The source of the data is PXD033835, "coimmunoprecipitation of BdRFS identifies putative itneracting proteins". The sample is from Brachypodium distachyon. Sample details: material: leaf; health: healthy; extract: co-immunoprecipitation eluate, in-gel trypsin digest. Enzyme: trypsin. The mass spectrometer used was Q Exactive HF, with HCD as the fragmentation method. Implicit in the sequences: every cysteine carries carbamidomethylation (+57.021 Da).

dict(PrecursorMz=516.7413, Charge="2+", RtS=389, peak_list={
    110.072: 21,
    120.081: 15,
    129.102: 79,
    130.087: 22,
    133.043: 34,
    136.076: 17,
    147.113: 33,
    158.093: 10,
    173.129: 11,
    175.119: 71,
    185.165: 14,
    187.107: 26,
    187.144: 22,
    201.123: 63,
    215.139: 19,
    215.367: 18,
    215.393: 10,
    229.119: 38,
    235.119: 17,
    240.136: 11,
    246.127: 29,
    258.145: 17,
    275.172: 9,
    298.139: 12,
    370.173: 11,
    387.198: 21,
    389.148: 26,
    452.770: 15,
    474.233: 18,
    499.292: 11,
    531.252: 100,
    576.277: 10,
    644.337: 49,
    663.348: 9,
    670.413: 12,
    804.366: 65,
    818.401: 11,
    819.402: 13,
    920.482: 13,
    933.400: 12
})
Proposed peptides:
1. VQ[+0.9840]CLGSPDR (0.99)
Theoretical neutral mass: 1031.4706 Da
Precursor mass error: -2.5 ppm
Intensity explained: 54%
Observed mass: 1031.468 Da
Residues the ladder does not order: P7-D8
Peaks accounted for: 133.043 = immonium C(cam) | 158.093 = y1-NH3 | 175.119 = y1 | 201.123 = a2 | 229.119 = b2 | 240.136 = internal LGS-H2O | 258.145 = internal LGS | 370.173 = y3-NH3 | 387.198 = y3 | 389.148 = b3 | 474.233 = y4 | 531.252 = y5 | 644.337 = y6 | 804.366 = y7 | 933.400 = y8